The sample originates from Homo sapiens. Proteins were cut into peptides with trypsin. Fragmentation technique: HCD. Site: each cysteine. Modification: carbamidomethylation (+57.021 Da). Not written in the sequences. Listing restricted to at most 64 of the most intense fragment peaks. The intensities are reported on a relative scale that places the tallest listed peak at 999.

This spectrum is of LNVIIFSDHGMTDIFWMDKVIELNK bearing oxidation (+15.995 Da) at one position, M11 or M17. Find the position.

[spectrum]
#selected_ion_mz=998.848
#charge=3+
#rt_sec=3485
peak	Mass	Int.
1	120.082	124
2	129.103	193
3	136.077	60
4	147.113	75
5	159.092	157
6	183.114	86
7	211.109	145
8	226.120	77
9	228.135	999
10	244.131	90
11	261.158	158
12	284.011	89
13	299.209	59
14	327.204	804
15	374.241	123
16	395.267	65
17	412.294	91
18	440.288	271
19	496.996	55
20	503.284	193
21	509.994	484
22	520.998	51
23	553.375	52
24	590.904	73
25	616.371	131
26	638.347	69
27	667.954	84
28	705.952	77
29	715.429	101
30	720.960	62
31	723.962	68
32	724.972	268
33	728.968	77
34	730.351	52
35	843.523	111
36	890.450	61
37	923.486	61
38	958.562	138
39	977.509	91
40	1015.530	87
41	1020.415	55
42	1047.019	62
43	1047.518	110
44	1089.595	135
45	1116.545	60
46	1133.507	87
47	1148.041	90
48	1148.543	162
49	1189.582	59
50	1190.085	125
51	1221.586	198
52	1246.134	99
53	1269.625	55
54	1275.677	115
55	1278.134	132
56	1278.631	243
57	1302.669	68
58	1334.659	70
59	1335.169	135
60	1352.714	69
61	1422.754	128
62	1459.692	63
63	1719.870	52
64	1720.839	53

The assignment to M11 agrees with y9 at 1089.595, y10 at 1275.677 and y11 at 1422.754, while the assignment to M17 does not. site: M11 | peptide: LNVIIFSDHGM[Oxidation]TDIFWMDKVIELNK.

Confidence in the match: secure, 99%
Fragment assignments:
- y1, 147.113
- y2, 261.158
- y3, 374.241
- y4, 503.284
- y5, 616.371
- y6, 715.429
- y7, 843.523
- y8, 958.562
- y9, 1089.595
- y10, 1275.677
- y10++, 638.347
- y11, 1422.754
- y17++, 1047.019
- y19++, 1148.041
- y20++, 1221.586
- y21++, 1278.134
- y22++, 1334.659
- b2, 228.135
- b3, 327.204
- b4, 440.288
- b5, 553.375
- b13, 1459.692
- b13++, 730.351
- b15, 1719.870
- b20++, 1190.085
- y1-H2O, 129.103
- y2-NH3, 244.131
- y20-CH4SO++, 1189.582
- y21-CH4SO++, 1246.134
- y21-NH3++, 1269.625
- y22-CH4SO++, 1302.669
- b2-NH3, 211.109
- a3, 299.209
- a4, 412.294
- precursor-CH4SO+++, 977.509
- imm. F, 120.082
- imm. W, 159.092
- y17++ M+1, 1047.518
- y19++ M+1, 1148.543
- y21++ M+1, 1278.631
- y22++ M+1, 1335.169